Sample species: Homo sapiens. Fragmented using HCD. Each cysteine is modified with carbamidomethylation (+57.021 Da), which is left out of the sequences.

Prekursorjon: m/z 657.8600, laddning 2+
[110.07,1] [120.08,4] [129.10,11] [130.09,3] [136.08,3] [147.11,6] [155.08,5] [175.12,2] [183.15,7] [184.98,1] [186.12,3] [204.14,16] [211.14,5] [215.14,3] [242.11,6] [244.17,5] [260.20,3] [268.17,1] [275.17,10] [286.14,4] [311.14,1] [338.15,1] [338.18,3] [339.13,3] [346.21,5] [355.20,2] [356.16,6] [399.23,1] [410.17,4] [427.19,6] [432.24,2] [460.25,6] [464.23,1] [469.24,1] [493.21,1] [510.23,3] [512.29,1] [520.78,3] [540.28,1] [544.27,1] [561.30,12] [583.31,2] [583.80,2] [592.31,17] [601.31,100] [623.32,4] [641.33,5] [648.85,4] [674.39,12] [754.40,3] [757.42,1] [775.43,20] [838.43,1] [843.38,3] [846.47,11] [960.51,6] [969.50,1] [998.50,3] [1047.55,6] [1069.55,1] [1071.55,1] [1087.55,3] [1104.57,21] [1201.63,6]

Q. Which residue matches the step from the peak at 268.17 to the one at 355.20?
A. The distance between the peaks is 87.03, which fits the residue mass of serine (S), 87.03.

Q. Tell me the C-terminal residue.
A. The residue is lysine (K).

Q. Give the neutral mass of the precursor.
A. The value is 1313.705 Da, the product of (m/z − 1.00728) and 2.

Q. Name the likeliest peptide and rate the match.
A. {"IPGSNATLTNAAGK": "high"}

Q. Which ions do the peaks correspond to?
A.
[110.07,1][?] [120.08,4][?] [129.10,11][y1-18] [130.09,3][y1-17] [136.08,3][?] [147.11,6][y1] [155.08,5][internal PG] [175.12,2][?] [183.15,7][a2] [184.98,1][?] [186.12,3][y2-18] [204.14,16][y2] [211.14,5][b2] [215.14,3][internal TL] [242.11,6][internal PGS] [244.17,5][?] [260.20,3][?] [268.17,1][b3] [275.17,10][y3] [286.14,4][?] [311.14,1][?] [338.15,1][?] [338.18,3][?] [339.13,3][?] [346.21,5][y4] [355.20,2][b4] [356.16,6][internal PGSN] [399.23,1][?] [410.17,4][?] [427.19,6][internal PGSNA] [432.24,2][?] [460.25,6][y5] [464.23,1][?] [469.24,1][b5] [493.21,1][?] [510.23,3][?] [512.29,1][?] [520.78,3][?] [540.28,1][b6] [544.27,1][y6-17] [561.30,12][y6] [583.31,2][?] [583.80,2][?] [592.31,17][y13-18(2+)] [601.31,100][y13(2+)] [623.32,4][b7-18] [641.33,5][b7] [648.85,4][p-18(2+)] [674.39,12][y7] [754.40,3][?] [757.42,1][y8-18] [775.43,20][y8] [838.43,1][b9-17] [843.38,3][?] [846.47,11][y9] [960.51,6][y10] [969.50,1][b10] [998.50,3][?] [1047.55,6][y11] [1069.55,1][?] [1071.55,1][?] [1087.55,3][y12-17] [1104.57,21][y12] [1201.63,6][y13]

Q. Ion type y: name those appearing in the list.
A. y1, y2, y3, y4, y5, y6, y7, y8, y9, y10, y11, y12 and y13.

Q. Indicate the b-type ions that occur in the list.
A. b2, b3, b4, b5, b6, b7 and b10.